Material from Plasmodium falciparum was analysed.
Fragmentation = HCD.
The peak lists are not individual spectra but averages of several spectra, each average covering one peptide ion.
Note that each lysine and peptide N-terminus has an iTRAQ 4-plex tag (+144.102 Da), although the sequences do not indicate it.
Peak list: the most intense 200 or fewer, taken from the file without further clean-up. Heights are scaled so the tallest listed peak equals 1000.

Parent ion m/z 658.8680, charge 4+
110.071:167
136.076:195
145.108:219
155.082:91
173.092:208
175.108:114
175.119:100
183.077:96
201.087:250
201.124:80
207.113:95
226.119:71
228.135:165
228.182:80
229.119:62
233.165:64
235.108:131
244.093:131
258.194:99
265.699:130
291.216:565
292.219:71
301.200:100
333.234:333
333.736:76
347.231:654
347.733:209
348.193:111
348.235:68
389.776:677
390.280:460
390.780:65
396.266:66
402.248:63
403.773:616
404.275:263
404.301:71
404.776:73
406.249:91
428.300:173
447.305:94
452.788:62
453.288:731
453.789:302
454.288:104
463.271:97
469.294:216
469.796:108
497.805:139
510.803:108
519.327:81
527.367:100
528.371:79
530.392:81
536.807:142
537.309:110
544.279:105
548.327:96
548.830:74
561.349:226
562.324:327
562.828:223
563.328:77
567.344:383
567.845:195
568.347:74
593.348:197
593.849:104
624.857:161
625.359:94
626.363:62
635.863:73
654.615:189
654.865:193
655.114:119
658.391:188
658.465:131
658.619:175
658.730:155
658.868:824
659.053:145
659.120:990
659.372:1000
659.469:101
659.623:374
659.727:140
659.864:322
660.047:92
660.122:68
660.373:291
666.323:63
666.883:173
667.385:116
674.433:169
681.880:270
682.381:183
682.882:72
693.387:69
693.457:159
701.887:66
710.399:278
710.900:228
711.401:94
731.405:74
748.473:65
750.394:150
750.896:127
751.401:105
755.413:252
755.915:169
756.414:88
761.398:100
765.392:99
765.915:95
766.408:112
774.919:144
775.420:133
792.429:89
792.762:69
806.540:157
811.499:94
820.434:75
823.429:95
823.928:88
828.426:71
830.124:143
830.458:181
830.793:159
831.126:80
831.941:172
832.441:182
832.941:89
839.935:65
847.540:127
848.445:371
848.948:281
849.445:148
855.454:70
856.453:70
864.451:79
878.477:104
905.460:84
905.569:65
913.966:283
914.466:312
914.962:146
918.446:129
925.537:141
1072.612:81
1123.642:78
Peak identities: 136.076: Imm-Y, 145.108: cleaved tag, 201.124: DL-CO internal, 229.119: DL internal, 258.194: b1+, 265.699: b2++, 291.216: y1+, 292.219: y1+ M+1, 347.231: b3++, 347.733: b3++ M+1, 348.235: b3++ M+2, 396.266: y4++, 402.248: KE internal, 403.773: b4++, 404.275: b4++ M+1, 404.776: b4++ M+2, 453.288: y5++, 453.789: y5++ M+1, 454.288: y5++ M+2, 469.294: b5++, 469.796: b5++ M+1, 497.805: b6++, 510.803: y6++, 519.327: y3+, 530.392: b2+, 562.324: b7++, 562.828: b7++ M+1, 563.328: b7++ M+2, 567.344: y7++, 567.845: y7++ M+1, 568.347: y7++ M+2, 624.857: y8++, 625.359: y8++ M+1, 635.863: b8++, 654.615: precursor-NH3++++, 654.865: precursor-NH3++++ M+1, 655.114: precursor-NH3++++ M+2, 658.868: precursor++++, 659.120: precursor++++ M+1, 659.372: precursor++++ M+2, 659.623: precursor++++ M+3, 681.880: y9++, 682.381: y9++ M+1, 682.882: y9++ M+2, 693.457: b3+, 750.394: b10++, 750.896: b10++ M+1, 751.401: b10++ M+2, 755.413: y10++, 755.915: y10++ M+1, 756.414: y10++ M+2, 792.429: y16+++, 792.762: y16+++ M+1, 806.540: b4+, 839.935: y12-NH3++, 848.445: y12++, 848.948: y12++ M+1, 849.445: y12++ M+2, 855.454: b12-H2O++, 864.451: b12++, 905.460: y13-NH3++, 905.569: y5+, 913.966: y13++, 914.466: y13++ M+1, 914.962: y13++ M+2, 1123.642: b7+
What it could be:
1. IKYIMGEFNDLDNKEVK | 99%
Modified residues: only the fixed ones
Chemical formula: C108[13C]12H194N26[15N]4O33S
Calculated monoisotopic mass: 2631.4429 Da
Order taken from the database: E15-V16